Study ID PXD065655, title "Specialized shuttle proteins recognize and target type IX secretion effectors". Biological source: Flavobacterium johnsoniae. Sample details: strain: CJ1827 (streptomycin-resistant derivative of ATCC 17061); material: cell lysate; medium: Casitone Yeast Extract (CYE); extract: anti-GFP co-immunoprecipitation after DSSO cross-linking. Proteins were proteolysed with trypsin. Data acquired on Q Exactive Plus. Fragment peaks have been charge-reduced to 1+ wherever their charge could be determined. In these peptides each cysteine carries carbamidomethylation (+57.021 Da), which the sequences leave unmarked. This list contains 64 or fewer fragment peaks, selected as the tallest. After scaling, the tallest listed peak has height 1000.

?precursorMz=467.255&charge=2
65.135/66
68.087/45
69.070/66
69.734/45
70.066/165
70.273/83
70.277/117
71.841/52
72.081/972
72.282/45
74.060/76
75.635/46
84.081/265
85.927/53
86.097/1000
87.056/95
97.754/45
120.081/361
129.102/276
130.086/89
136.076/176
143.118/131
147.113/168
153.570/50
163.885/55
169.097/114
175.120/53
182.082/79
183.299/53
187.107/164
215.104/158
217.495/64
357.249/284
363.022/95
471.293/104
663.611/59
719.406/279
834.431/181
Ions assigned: 147.11 y1 +K, 357.25 y3 +PL, 471.29 y4 +N, 719.41 y6 +FT, 834.43 y7 +D, 215.10 b2 +VD, 129.10 y1-H2O, 130.09 y1-NH3, 187.11 a2, 70.07 Imm-P, 72.08 Imm-V, 74.06 Imm-T, 84.08 Imm-K-NH3, 86.10 Imm-L/I, 87.06 Imm-N, 120.08 Imm-F
Rank 1: VDFTNPLK
Posterior probability: 0.99
Competing matches: n/a
PTMs: none; Cleavages seen: 5 of 7; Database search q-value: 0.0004; Neutral mass: 932.495 Da; Residues whose order the peaks leave open: F3-T4, P6-L7